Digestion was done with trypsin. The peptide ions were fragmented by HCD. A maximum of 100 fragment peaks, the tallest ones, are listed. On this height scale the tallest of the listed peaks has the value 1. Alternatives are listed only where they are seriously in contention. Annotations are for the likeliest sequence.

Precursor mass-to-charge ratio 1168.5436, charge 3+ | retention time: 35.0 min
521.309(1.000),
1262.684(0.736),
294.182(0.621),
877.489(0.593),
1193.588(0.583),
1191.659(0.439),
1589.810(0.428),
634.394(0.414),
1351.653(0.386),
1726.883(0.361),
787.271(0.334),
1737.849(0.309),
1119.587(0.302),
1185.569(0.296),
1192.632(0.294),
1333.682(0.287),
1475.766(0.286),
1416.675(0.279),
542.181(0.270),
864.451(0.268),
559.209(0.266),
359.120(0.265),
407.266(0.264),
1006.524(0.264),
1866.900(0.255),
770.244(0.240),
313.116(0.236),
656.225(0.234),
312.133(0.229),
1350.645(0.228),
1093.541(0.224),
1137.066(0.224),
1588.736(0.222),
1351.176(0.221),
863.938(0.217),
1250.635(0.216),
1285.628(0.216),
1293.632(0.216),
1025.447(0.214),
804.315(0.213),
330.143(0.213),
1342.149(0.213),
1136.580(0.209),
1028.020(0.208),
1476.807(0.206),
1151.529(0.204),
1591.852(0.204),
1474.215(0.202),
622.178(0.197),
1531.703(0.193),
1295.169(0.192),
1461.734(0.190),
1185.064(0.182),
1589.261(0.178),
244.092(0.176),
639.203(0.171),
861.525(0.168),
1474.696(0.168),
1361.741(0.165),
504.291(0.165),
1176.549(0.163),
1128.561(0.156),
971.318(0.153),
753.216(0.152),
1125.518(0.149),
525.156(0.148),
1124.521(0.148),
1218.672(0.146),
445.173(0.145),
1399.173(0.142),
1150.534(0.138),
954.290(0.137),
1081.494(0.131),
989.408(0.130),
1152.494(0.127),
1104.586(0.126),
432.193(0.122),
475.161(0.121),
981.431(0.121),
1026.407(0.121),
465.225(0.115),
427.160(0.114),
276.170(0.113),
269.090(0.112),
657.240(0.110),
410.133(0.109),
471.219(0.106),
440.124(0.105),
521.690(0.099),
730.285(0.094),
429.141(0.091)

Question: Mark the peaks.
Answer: 294.18 (y(2)), 407.27 (y(3)), 521.31 (y(4)), 634.39 (y(5)), 861.53 (y(7)), 1104.59 (y(9)), 1191.66 (y(10)), 1262.68 (y(11)), 1361.74 (y(12)), 1475.77 (y(13)), 1589.81 (y(14)), 1726.88 (y(15)), 863.94 (y(15)++), 1136.58 (y(20)++), 1193.59 (y(21)++), 1293.63 (y(23)++), 1350.65 (y(24)++), 330.14 (b(3)), 559.21 (b(5)), 276.17 (y(2)-H2O), 504.29 (y(4)-NH3), 1185.06 (y(21)-NH3++), 1342.15 (y(24)-NH3++), 312.13 (b(3)-H2O), 313.12 (b(3)-NH3), 427.16 (b(4)-NH3), 542.18 (b(5)-NH3), 656.23 (b(6)-NH3), 787.27 (b(7)-NH3), 244.09 (int. NE), 465.23 (int. NNVH), 471.22 (int. NENL), 475.16 (int. NDNM), 1185.57 (y(21)-NH3++ 13C)

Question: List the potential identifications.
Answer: NNTNDNMNSINSMNNVHNNVASNENLINIFK
How sure: very strong, 99%